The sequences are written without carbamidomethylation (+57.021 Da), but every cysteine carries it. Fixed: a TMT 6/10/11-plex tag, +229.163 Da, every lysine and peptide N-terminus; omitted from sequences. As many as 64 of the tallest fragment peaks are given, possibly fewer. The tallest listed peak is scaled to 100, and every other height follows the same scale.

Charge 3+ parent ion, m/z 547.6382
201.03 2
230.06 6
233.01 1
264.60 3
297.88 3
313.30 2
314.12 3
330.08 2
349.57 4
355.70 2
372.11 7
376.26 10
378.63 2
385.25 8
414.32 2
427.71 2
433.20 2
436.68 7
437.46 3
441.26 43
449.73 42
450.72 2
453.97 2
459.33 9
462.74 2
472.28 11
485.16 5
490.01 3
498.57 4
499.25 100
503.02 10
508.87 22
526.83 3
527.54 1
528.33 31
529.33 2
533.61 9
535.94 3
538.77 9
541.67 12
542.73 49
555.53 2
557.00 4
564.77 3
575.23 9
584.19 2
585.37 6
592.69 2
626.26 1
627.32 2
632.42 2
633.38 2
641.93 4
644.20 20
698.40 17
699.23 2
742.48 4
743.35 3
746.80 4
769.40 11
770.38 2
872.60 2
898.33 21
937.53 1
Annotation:
376.26,y1 +K
644.20,y3 +ST(ph)
436.68,y5 2+ +EV
472.28,b2 +QN
698.40,b4 +LI
769.40,b5 +A
385.25,b5 2+
449.73,b6 2+ +E
499.25,b7 2+ +V
542.73,b8 2+ +S
459.33,y2-H3PO4
230.06,y2-H3PO4 2+
627.32,y3-NH3
541.67,prec-H2O 3+
699.23,b4 isotope
770.38,b5 isotope
Putative peptide: QNLIAEVST(ph)K
Confidence: very likely, 90%
Other candidates: QNLIAEVS(ph)TK, long shot, 5%
Modified residues: phosphorylation on T9
Formula: C63[13C]8H124N15[15N]2O24P
Calculated monoisotopic mass: 1639.8952 Da
Error: -1.5 ppm
Intensity explained: 54%
Bonds covered: 7 of 9
Source protein: Carbamoyl-phosphate synthase [ammonia], mitochondrial (CPS1, P31327)
Organism: Homo sapiens

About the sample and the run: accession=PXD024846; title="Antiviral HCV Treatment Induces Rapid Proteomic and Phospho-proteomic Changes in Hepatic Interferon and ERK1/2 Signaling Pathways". The sample was sourced from Homo sapiens. Recorded for this sample: material: liver biopsy; clinical group: chronic hepatitis C virus infection; treatment: before and after direct-acting antiviral therapy mixed in TMT plex. For these measurements the instrument was Orbitrap Fusion. Expect fragment mass errors of up to 0.5 m/z.